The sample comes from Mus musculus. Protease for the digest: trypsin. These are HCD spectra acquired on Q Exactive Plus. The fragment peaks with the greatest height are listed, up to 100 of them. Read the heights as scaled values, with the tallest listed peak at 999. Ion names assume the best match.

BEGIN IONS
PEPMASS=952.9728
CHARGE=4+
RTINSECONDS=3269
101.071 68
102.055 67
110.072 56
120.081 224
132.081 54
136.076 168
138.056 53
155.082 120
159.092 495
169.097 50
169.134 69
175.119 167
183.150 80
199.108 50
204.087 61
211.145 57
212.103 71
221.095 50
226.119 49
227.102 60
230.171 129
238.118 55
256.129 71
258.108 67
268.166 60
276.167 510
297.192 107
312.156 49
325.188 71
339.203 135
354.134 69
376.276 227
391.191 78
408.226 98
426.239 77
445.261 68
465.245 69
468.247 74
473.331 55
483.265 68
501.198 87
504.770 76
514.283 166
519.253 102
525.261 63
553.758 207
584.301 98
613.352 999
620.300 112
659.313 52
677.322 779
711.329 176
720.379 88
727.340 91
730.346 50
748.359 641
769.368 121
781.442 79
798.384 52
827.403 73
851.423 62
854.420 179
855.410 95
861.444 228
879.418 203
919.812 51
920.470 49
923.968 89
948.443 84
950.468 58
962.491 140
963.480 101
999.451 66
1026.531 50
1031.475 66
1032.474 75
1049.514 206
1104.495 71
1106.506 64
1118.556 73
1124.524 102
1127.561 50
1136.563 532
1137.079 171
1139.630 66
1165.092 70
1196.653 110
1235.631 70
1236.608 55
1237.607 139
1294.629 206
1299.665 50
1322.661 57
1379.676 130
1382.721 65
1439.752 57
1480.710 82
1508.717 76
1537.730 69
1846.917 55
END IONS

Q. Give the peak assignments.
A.
ion	m/z
b4-98	613.352
y6	677.322
y7	748.359
y11	1136.563
y2	276.167
imm(W)	159.092
y8	861.444
y10	1049.514
b11	1294.629
b6	879.418
b4	711.329
y1	175.119
b3-98	514.283
y9	962.491
b10	1237.607
int PLQ	339.203
y14	1379.676
intact tag	230.171
int GP	155.082
y5	620.300
b11-98	1196.653
y4	519.253
b9	1124.524
y18^2	923.968
b7-18	948.443
b12	1480.710
int PL-28	183.150
b6-98	781.442
y3	391.191
int PGLGT	426.239
y15	1508.717
int PLQE	468.247
y11-18	1118.556
int GPG	212.103
int PAS	256.129
int GPGL	325.188
y12	1235.631
y24^2	1165.092
b13	1537.730
imm(Q)	101.071
b2	445.261
imm(E)	102.055
int QE	258.108
b10-98	1139.630
b12-98	1382.721
b9-18	1106.506
y10^2	525.261
a6	851.423
int VPA	268.166
b13-98	1439.752
y13	1322.661
int PL	211.145
int PAS-18	238.118
y18	1846.917
y6-18	659.313
y7-18	730.346
int PA	169.097
y23-18^2	1127.561
int TP	199.108

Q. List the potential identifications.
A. (tmt)-SQS(ph)VPASTGLGWGPGLGTPLQEGSVSSTLAGTQDTR
Chance of being right: 0.95